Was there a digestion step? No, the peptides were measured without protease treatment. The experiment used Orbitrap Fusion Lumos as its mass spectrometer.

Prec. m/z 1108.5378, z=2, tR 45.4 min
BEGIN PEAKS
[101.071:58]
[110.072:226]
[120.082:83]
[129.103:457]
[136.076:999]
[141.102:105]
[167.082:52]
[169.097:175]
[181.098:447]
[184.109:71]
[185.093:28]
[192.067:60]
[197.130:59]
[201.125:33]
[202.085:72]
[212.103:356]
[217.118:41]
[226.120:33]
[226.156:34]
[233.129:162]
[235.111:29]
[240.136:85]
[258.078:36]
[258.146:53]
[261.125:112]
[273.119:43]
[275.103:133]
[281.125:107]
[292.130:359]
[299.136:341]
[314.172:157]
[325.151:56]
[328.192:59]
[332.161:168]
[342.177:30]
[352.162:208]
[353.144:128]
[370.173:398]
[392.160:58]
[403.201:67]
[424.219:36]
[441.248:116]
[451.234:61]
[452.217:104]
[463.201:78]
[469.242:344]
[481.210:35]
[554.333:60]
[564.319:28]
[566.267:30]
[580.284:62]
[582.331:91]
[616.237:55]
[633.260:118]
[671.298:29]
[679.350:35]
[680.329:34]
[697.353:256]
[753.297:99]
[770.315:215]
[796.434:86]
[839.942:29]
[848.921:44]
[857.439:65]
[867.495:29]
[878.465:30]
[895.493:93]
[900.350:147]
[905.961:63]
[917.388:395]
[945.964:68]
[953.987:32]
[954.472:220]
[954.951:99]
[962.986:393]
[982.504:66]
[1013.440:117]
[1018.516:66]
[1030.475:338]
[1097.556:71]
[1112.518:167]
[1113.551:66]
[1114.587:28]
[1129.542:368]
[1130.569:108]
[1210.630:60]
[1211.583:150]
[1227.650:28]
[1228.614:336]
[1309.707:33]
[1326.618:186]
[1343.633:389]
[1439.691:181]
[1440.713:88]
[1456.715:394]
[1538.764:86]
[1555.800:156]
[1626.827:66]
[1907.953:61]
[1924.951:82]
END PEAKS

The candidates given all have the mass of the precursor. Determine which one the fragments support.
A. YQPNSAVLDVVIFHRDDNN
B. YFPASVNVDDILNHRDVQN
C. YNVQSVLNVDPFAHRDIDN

A.

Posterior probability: 99%
Labelled peaks:
imm. Q	101.07
imm. H	110.07
imm. F	120.08
imm. Y	136.08
internal PN-CO	184.11
internal NS	202.09
internal PN	212.10
internal QP	226.12
internal SAV-H2O	240.14
internal SAV	258.15
internal NSA	273.12
b2-NH3	275.10
internal PNS-H2O	281.13
b2	292.13
internal PNS	299.14
internal DVV	314.17
internal PNSA	370.17
internal PNSAV	469.24
y5-NH3	616.24
y5	633.26
y6-NH3	753.30
y6	770.32
y15-NH3++	848.92
y15++	857.44
y7-NH3	900.35
y7	917.39
y17-H2O++	953.99
y17-NH3++	954.47
y17++	962.99
y8-NH3	1013.44
y8	1030.48
y9-NH3	1112.52
y9	1129.54
y10-NH3	1211.58
y10	1228.61
y11-NH3	1326.62
y11	1343.63
y12-NH3	1439.69
y12	1456.72
y13-NH3	1538.76
y13	1555.80
y14	1626.83
y17-NH3	1907.95
y17	1924.95